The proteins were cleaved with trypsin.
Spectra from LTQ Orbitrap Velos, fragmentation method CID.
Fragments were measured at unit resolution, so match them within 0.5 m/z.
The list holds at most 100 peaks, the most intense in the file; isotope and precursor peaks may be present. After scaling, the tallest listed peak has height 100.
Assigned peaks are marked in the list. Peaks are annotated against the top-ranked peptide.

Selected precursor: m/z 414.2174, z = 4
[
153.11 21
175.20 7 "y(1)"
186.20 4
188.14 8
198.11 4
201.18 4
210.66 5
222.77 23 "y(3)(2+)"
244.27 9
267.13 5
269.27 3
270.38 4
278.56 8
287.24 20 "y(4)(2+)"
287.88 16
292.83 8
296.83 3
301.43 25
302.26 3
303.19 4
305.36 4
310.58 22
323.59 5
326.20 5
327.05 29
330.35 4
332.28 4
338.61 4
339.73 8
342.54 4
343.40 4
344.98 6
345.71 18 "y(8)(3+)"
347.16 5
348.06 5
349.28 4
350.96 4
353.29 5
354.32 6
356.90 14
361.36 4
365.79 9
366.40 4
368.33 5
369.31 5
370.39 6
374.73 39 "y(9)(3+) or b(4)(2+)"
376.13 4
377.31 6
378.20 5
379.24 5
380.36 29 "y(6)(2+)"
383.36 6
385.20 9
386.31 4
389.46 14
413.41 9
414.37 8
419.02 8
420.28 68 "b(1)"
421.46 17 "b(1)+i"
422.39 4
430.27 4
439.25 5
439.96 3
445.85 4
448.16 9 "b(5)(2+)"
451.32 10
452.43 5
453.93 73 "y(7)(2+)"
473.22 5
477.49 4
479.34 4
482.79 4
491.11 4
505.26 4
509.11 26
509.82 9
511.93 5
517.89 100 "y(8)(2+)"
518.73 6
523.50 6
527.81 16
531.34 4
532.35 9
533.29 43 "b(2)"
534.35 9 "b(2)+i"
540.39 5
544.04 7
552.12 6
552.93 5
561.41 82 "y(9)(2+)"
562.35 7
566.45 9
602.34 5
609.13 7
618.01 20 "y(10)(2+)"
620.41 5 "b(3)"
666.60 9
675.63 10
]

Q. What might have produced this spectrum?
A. (itraq8)-DLSQM(ox)ADELRR (confidence 0.99)

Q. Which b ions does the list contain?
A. b1, b2, b3 and b5.